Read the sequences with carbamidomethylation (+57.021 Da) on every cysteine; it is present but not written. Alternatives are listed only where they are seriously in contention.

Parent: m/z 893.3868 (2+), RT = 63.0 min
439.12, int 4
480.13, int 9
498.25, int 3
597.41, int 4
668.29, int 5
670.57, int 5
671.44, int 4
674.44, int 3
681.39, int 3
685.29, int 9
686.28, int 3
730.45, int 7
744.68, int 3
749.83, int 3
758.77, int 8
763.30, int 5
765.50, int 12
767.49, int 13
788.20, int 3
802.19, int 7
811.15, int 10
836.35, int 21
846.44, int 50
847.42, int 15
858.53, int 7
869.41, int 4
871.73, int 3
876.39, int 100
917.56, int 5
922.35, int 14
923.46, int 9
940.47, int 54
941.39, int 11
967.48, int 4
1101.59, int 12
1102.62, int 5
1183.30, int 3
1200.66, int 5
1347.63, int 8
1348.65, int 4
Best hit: NTHSMNPSAPYFWSF
How sure: 0.99
Modifications: none; Molecular formula: C83H108N20O23S; Calculated monoisotopic mass: 1784.7617 Da; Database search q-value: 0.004; Protein match: Uncharacterized protein (Tb06.4M18.520, Q584T8); Residues: 60-74; Order taken from the database: T2-N6, P7-S8, P10-Y11
Peaks accounted for:
439.12, int 4 "y3"
480.13, int 9 "unassigned"
498.25, int 3 "unassigned"
597.41, int 4 "unassigned"
668.29, int 5 "b6-17"
670.57, int 5 "unassigned"
671.44, int 4 "unassigned"
674.44, int 3 "unassigned"
681.39, int 3 "unassigned"
685.29, int 9 "b6"
686.28, int 3 "b6+i"
730.45, int 7 "unassigned"
744.68, int 3 "unassigned"
749.83, int 3 "unassigned"
758.77, int 8 "unassigned"
763.30, int 5 "unassigned"
765.50, int 12 "b7-17"
767.49, int 13 "b13(2+)"
788.20, int 3 "unassigned"
802.19, int 7 "unassigned"
811.15, int 10 "b14(2+)"
836.35, int 21 "y14(2+)"
846.44, int 50 "y6"
847.42, int 15 "y6+i"
858.53, int 7 "unassigned"
869.41, int 4 "b8"
871.73, int 3 "unassigned"
876.39, int 100 "unassigned"
917.56, int 5 "y7"
922.35, int 14 "b9-18"
923.46, int 9 "unassigned"
940.47, int 54 "b9"
941.39, int 11 "b9+i"
967.48, int 4 "unassigned"
1101.59, int 12 "y9"
1102.62, int 5 "y9+i"
1183.30, int 3 "unassigned"
1200.66, int 5 "b11"
1347.63, int 8 "b12"
1348.65, int 4 "b12+i"

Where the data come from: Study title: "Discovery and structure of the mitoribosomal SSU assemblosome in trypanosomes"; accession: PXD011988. The sample under study is from Trypanosoma brucei brucei TREU927. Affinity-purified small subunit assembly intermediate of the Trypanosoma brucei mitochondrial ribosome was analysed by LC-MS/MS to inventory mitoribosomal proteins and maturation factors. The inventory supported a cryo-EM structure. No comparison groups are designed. Protein cleavage by trypsin. Instrument = LTQ Orbitrap Elite. Fragment masses are of low resolution, good to about 0.5 m/z.